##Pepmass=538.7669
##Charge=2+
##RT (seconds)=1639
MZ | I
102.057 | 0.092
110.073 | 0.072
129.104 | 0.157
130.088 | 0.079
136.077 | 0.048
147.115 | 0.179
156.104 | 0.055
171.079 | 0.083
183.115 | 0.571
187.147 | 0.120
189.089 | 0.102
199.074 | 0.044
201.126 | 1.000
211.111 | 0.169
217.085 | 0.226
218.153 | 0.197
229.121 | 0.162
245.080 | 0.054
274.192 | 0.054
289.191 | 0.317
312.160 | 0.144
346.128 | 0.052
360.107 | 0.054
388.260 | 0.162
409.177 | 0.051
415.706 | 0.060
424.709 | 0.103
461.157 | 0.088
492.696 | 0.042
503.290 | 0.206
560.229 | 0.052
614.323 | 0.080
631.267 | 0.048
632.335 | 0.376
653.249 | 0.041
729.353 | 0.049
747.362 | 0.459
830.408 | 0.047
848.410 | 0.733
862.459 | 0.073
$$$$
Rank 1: EVTDEDVAAK
Match confidence: secure
Modifications: none
Calculated mass: 1075.5033 Da
Mass error: +14.8 ppm
Explained intensity: 80%
Cleavages seen: 8 of 9
Protein: Trigger factor (tig, A0AAW9JRS1)
Organism: Carnobacterium maltaromaticum
Order taken from the database: E1-V2
Assignments: [(147.115, "y1 +K"), (218.153, "y2 +A"), (289.191, "y3 +A"), (388.260, "y4 +V"), (503.290, "y5 +D"), (632.335, "y6 +E"), (747.362, "y7 +D"), (848.410, "y8 +T"), (424.709, "y8++"), (229.121, "b2 +EV"), (129.104, "y1-H2O"), (130.088, "y1-NH3"), (614.323, "y6-H2O"), (729.353, "y7-H2O"), (830.408, "y8-H2O"), (415.706, "y8-H2O++"), (211.111, "b2-H2O"), (312.160, "b3-H2O"), (102.057, "a1"), (201.126, "a2"), (189.089, "int. TD-CO"), (199.074, "int. TD-H2O"), (217.085, "int. TD"), (245.080, "int. DE"), (346.128, "int. TDE"), (360.107, "int. DED"), (461.157, "int. TDED")]

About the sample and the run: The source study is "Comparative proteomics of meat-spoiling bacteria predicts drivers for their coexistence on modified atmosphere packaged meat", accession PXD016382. Sample conditions: material: bacterial cells; medium: meat simulation medium; time: exponential growth phase. Protease: trypsin. Instrument: Q Exactive HF-X, HCD.